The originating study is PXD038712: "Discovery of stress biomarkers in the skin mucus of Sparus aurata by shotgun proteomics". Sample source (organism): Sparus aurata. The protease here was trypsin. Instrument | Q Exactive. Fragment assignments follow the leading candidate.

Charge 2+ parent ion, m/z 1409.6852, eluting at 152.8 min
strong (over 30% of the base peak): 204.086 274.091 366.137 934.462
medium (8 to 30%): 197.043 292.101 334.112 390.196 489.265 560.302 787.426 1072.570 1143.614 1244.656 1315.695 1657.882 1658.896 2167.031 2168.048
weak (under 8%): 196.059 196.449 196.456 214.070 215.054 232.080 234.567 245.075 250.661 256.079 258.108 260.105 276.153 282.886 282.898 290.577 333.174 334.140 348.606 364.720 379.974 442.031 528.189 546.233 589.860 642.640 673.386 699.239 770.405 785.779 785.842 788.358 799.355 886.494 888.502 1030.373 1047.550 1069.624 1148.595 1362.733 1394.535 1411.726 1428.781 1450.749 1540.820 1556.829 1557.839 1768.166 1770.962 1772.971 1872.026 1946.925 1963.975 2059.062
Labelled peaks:
260.105  b2
276.153  y2
333.174  y3
390.196  y4
489.265  y5
560.302  y6
673.386  y7
770.405  y8-NH3
787.426  y8
886.494  y9
1030.373  b9-H2O
1072.570  y10
1143.614  y11
1244.656  y12
1315.695  y13
1428.781  y14
1556.829  y15
1557.839  y15 isotope
1657.882  y16
1658.896  y16 isotope
1770.962  y17
1872.026  y18
Rank 1: MQEQDEDATLTQLATAWVNIAVGGEK (prob. 0.99)
Modified residues: none
Formula: C120H192N32O44S
Theoretical neutral mass: 2817.3491 Da
Explained intensity: 26%
Bonds covered: 18 of 25
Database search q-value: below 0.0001
From protein: Coatomer subunit epsilon (COPE, A0A671YVX1)